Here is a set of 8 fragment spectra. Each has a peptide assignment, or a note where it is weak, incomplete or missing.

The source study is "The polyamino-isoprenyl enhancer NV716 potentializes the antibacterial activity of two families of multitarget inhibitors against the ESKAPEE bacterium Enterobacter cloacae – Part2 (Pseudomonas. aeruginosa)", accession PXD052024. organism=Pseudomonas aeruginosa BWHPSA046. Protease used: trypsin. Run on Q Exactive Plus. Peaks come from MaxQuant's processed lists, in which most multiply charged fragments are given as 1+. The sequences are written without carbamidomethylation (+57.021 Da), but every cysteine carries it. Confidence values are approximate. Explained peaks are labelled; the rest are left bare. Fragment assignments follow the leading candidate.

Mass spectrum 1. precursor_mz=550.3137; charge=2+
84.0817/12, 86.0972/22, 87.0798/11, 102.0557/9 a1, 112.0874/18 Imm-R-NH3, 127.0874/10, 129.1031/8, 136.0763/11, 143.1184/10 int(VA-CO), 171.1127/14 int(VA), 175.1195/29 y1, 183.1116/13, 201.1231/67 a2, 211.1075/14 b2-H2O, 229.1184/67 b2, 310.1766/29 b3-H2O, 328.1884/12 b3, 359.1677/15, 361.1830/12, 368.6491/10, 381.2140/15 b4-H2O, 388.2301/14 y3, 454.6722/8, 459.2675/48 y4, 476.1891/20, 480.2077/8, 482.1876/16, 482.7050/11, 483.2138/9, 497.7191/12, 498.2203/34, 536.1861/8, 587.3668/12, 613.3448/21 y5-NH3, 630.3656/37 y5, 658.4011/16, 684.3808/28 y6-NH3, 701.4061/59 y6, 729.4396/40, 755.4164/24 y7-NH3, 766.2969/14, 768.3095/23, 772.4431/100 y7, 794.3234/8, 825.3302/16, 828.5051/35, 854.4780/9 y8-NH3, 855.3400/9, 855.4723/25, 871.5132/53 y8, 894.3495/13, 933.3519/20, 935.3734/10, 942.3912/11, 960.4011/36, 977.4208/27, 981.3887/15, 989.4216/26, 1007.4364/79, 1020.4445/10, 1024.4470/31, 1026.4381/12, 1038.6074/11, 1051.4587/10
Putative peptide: EVVAAK[Carbamyl]ANVR
Certainty: 0.90
Elemental formula: C46H82N16O15

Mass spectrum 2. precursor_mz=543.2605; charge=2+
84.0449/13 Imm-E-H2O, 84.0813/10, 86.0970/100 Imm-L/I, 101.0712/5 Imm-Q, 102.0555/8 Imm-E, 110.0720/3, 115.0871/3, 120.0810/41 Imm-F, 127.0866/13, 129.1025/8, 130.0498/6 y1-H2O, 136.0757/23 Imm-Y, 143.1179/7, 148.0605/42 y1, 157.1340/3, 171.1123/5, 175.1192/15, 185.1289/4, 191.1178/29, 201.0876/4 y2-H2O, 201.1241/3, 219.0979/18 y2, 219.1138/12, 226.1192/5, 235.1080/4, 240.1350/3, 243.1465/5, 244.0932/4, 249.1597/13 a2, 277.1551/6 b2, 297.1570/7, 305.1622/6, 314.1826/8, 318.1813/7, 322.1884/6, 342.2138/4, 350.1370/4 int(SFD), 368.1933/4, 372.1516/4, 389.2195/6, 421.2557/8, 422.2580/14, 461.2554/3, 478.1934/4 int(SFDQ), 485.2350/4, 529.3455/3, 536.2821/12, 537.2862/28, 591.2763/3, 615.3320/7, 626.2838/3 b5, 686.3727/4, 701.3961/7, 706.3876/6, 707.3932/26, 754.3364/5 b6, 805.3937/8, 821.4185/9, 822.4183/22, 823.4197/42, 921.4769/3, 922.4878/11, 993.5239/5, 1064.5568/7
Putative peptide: YLSFDQIAE
Certainty: 0.75

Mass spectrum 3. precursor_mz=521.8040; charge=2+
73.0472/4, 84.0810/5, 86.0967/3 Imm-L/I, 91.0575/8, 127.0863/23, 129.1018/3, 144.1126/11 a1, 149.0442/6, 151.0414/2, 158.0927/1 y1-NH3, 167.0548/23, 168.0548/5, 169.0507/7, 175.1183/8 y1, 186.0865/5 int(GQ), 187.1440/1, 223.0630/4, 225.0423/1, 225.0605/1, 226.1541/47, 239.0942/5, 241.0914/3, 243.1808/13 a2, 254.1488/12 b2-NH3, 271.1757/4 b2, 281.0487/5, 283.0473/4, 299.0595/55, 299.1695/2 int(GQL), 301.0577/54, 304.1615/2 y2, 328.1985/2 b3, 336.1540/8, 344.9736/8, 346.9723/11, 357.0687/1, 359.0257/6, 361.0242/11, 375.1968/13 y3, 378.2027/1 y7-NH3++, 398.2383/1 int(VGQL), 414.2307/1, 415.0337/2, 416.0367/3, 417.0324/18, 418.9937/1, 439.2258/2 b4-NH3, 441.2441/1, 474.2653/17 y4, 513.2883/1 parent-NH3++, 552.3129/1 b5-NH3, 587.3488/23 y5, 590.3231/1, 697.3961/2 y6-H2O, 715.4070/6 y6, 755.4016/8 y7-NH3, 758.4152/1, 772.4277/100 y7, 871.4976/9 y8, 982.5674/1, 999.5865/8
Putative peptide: K[Carbamyl]VGQLVAER
Certainty: 0.90
Elemental formula: C44H79N15O14

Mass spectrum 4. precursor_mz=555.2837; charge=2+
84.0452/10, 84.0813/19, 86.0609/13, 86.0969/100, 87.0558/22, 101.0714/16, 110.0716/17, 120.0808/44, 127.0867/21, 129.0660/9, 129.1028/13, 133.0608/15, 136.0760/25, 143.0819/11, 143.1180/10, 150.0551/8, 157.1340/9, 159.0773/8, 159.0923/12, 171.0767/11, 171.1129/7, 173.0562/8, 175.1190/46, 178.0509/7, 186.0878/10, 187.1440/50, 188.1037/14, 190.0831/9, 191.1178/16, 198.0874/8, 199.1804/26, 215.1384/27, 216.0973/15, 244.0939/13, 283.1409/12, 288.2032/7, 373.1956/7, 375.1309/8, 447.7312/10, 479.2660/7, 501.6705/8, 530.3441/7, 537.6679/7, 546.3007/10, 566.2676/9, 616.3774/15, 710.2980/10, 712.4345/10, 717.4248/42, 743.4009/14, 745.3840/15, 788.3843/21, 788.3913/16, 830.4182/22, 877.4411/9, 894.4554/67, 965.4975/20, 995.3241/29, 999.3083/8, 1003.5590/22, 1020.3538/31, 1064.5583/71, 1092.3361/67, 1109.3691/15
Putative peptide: unassigned

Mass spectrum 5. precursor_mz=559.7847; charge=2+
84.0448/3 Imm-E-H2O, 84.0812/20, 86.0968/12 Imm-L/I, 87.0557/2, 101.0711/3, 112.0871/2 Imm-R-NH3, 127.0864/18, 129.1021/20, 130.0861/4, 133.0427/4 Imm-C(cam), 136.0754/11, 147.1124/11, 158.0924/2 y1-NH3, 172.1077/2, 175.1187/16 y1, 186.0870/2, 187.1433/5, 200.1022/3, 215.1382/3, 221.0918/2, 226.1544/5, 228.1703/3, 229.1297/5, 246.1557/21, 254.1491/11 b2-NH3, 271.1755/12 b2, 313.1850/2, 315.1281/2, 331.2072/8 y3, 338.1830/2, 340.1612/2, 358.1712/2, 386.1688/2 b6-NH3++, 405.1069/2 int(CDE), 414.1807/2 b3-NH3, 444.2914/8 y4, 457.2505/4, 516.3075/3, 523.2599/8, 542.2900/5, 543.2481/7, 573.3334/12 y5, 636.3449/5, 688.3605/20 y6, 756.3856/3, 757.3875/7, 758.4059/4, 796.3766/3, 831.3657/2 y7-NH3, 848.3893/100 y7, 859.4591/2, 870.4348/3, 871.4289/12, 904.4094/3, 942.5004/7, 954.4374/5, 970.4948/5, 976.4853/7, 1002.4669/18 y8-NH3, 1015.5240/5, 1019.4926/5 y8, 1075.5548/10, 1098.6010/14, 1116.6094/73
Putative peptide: VK[Carbamyl]CDELGVR
Certainty: 0.90
Elemental formula: C45H79N15O16S

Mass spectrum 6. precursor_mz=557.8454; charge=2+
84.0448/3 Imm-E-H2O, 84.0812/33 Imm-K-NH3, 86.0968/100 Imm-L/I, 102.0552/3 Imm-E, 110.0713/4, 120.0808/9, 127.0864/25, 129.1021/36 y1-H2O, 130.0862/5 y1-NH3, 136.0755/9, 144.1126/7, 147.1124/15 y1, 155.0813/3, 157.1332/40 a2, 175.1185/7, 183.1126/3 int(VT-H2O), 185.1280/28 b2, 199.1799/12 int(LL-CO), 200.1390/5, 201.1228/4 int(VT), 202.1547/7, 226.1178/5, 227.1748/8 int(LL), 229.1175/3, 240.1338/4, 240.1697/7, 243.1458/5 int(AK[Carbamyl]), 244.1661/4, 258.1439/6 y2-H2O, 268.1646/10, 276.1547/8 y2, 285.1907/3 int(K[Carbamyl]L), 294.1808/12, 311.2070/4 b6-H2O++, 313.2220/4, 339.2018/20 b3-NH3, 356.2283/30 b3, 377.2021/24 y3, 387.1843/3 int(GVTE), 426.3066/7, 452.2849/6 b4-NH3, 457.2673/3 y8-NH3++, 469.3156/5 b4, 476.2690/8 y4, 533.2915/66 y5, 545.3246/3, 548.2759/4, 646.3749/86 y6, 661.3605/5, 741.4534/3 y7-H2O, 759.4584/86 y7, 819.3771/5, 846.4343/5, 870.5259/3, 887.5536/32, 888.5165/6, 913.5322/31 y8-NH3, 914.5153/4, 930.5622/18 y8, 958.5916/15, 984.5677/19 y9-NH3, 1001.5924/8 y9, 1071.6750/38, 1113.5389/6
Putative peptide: LAK[Carbamyl]LLGVTEK
Certainty: 0.90
Elemental formula: C50H91N13O15

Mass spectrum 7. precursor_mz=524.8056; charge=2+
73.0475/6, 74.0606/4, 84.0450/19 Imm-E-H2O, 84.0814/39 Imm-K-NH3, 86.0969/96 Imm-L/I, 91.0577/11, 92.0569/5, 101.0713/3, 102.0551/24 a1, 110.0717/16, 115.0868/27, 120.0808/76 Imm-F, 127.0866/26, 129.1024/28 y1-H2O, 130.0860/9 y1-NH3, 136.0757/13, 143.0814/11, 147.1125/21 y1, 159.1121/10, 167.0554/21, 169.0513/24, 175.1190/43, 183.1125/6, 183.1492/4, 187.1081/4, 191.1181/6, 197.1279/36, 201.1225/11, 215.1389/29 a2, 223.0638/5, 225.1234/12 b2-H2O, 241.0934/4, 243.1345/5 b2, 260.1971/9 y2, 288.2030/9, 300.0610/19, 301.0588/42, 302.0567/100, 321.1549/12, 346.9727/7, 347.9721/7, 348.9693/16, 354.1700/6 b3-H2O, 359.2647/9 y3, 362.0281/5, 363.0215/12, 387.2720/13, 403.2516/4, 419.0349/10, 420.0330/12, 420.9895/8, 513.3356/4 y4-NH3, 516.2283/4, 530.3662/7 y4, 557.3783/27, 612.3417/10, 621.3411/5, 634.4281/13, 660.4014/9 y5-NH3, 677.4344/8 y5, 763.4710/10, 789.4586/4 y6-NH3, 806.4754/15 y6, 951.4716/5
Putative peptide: ELEFK[Carbamyl]VIK
Certainty: 0.75

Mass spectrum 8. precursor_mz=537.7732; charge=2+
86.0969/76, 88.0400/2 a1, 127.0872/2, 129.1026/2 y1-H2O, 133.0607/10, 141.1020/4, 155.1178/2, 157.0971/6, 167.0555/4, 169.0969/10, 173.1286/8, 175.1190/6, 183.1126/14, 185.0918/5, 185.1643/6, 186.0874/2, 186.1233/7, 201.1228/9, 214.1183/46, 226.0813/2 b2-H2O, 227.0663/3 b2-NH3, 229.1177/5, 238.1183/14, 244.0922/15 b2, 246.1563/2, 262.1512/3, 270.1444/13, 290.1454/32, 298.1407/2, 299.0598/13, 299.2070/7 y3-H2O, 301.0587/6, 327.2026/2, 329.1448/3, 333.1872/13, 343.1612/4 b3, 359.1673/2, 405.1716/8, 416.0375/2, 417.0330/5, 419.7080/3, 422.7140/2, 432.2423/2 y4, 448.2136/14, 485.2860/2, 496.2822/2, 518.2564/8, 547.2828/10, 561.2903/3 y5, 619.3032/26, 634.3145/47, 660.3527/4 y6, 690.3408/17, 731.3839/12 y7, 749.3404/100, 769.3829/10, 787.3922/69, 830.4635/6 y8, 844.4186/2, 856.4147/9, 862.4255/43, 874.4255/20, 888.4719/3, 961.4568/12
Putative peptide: DQVAVEDAVK selected as M+1
Certainty: 0.50